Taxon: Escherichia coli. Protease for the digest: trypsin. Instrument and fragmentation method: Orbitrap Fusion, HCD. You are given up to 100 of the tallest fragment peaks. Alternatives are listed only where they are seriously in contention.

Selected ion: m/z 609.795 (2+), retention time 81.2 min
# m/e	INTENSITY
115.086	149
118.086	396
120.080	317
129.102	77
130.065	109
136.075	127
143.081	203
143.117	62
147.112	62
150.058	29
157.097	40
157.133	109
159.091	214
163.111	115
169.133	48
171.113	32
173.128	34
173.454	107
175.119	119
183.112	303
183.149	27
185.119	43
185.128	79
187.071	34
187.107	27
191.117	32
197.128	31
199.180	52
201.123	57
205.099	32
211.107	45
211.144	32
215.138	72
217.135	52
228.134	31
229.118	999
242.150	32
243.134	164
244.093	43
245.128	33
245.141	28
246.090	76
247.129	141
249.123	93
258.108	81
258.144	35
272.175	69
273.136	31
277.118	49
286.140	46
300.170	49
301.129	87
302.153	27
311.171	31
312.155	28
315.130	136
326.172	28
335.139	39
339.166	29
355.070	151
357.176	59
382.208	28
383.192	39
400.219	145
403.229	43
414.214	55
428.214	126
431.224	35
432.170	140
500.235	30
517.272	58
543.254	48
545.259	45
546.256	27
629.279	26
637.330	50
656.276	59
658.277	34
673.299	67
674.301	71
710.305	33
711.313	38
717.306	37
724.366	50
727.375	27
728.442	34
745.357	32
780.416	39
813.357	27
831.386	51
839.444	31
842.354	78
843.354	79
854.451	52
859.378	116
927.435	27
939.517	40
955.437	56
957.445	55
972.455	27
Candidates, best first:
- AADGIMNWLEV, probability 99%
Bond coverage: 8 of 10; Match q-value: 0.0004; Taxon: Escherichia coli
Marked peaks: 115.086 (a2), 118.086 (y1), 143.081 (b2), 159.091 (imm(W)), 229.118 (y2-H2O), 244.093 (internal ADG), 247.129 (y2), 258.108 (b3), 286.140 (internal DGI), 302.153 (internal GIM), 315.130 (b4), 357.176 (internal ADGI), 400.219 (a5), 414.214 (internal NWL), 428.214 (b5), 432.170 (internal MNW), 543.254 (internal NWLE), 656.276 (b7-NH3), 673.299 (b7), 831.386 (a8), 842.354 (b8-NH3), 843.354 (b8-NH3 M+1), 859.378 (b8), 955.437 (b9-NH3), 972.455 (b9)